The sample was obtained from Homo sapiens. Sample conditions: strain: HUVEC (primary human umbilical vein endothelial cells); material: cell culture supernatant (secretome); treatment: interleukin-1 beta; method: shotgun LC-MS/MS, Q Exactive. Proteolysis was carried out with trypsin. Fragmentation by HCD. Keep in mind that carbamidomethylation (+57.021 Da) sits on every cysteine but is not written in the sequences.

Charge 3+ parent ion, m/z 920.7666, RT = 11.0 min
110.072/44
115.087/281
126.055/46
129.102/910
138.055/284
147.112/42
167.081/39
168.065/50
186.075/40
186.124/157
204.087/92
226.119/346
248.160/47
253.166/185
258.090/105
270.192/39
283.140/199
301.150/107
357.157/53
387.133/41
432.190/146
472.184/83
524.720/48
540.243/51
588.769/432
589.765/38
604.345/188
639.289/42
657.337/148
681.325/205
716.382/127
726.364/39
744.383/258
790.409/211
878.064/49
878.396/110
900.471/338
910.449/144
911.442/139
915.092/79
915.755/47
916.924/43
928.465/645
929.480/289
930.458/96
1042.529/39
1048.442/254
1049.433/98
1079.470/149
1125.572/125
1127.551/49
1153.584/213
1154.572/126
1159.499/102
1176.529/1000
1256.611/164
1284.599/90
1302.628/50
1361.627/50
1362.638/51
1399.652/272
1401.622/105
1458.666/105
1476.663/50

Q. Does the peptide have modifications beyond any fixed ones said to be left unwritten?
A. Yes. On the peptide: deamidation on N12.

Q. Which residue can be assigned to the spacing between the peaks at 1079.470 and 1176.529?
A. Between the peaks lies a gap of 97.059, matching proline (P), for which the residue mass is 97.053.

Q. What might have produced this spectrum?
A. IRLCNSPSPQMN(+0.98)GKPCEGEARETK
Estimated probability: 0.99

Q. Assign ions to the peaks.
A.
  1176.529 y10+
  129.102 y1-H2O+
  928.465 b8+
  588.769 y10++
  226.119 int. PQ
  900.471 a8+
  1399.652 b12+
  744.383 b6+
  1153.584 b10+
  790.409 y7+
  681.325 y12++
  604.345 y5+
  253.166 b2-NH3+
  186.124 int. GK
  1079.470 y9+
  657.337 b5+
  432.190 int. MN(+0.98)GK
  910.449 b8-H2O+
  911.442 b8-NH3+
  716.382 a6+
  301.150 int. N(+0.98)GK
  258.090 int. PC
  1458.666 y13-H2O+
  1159.499 y10-NH3+
  1284.599 b11+
  472.184 int. PQMN(+0.98)
  915.092 prec-NH3+++
  357.157 int. PQM
  1362.638 y12+ 13C
  540.243 y9++
  1476.663 y13+
  1361.627 y12+
  248.160 y2+
  916.924 y16++
  147.112 y1+
  387.133 int. PCE
  270.192 b2+
  726.364 b6-H2O+